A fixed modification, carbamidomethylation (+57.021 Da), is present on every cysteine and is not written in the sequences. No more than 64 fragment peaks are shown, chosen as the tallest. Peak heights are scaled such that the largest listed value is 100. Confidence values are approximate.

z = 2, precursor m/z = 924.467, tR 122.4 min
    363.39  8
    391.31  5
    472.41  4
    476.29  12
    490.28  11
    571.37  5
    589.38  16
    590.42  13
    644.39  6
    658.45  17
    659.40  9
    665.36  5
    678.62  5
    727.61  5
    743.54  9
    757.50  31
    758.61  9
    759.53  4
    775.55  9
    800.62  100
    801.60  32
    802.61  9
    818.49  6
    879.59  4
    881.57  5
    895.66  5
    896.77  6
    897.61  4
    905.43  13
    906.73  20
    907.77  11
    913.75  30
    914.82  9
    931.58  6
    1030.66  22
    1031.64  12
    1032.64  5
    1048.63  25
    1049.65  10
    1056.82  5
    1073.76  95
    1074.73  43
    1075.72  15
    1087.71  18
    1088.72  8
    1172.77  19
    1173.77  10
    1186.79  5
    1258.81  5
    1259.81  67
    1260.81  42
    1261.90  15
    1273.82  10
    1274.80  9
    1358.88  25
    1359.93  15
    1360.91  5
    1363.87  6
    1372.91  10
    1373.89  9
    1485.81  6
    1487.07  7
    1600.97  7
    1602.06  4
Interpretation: SCE[+14.0157]VVSVCLPLNLDTK, 85%; something unlisted, 15%
Modified residues: methylation on E3
Elemental formula: C78H134N20O27S2
Matched intensity: 76%
Bonds covered: 10 of 15
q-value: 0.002
Protein: Vitamin K-dependent protein S (PROS1, P07225)
Taxon: Homo sapiens
Residues the ladder does not order: S1-E3, P10-L11, D14-K16
Peak assignments: 800.62 (y7), 1073.76 (y9), 1259.81 (y11), 1074.73 (y9 isotope), 1260.81 (y11 isotope), 801.60 (y7 isotope), 757.50 (b7-H2O), 913.75 (y8), 1358.88 (y12), 1048.63 (b9), 1030.66 (b9-H2O), 1172.77 (y10), 658.45 (b6-H2O), 589.38 (b5), 1359.93 (y12 isotope), 590.42 (y5), 476.29 (y4), 1031.64 (b9-H2O isotope), 490.28 (b4), 1372.91 (b12), 1173.77 (y10 isotope), 1049.65 (b9 isotope), 914.82 (y8 isotope), 758.61 (b7-H2O isotope), 775.55 (b7), 659.40 (b6-H2O isotope), 1373.89 (b12 isotope), 896.77 (y8-NH3), 1485.81 (b13), 571.37 (b5-H2O), 391.31 (b3), 1258.81 (b11), 895.66 (y8-H2O), 897.61 (y8-NH3 isotope), 472.41 (b4-H2O)

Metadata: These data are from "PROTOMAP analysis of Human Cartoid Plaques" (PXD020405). Organism(s): Homo sapiens. Sample details: material: carotid atherosclerotic plaque tissue; clinical group: carotid atherosclerosis; method: SDS-PAGE in-gel tryptic digest, label-free LC-MS/MS; fraction: gel band 6. The digesting enzyme was trypsin. Method used for fragmentation: CID. Low-resolution MS/MS; allow 0.5 m/z on fragment masses.